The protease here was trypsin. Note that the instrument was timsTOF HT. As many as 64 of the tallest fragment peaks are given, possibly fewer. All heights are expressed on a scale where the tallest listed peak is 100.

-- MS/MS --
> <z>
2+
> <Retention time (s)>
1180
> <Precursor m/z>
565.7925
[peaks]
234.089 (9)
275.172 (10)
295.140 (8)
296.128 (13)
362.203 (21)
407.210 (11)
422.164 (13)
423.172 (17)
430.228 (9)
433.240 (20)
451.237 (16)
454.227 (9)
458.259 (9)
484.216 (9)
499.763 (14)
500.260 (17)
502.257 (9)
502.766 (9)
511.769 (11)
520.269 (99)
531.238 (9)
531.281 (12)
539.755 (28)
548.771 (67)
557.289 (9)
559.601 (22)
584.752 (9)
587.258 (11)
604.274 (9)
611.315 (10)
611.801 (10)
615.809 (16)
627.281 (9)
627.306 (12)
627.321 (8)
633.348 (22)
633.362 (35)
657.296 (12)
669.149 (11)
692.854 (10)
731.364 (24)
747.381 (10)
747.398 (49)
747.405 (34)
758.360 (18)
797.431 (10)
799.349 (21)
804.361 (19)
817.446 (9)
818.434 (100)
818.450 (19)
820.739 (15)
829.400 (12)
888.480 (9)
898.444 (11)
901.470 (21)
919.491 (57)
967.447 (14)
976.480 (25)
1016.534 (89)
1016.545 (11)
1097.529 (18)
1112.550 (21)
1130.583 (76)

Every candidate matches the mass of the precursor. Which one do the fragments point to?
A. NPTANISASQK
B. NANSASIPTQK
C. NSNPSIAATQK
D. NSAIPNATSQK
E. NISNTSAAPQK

Best fit: A

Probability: 0.99
Fragment annotation: 275.172 y2, 295.140 b3-H2O, 296.128 b3-NH3, 362.203 y3, 433.240 y4, 451.237 y9-H2O 2+, 499.763 y10-H2O 2+, 500.260 y10-NH3 2+, 502.257 y5-H2O, 520.269 y5, 611.315 b6, 633.362 y6, 747.398 y7, 818.434 y8, 901.470 y9-H2O, 919.491 y9, 967.447 b10-NH3, 1016.534 y10, 1130.583 prec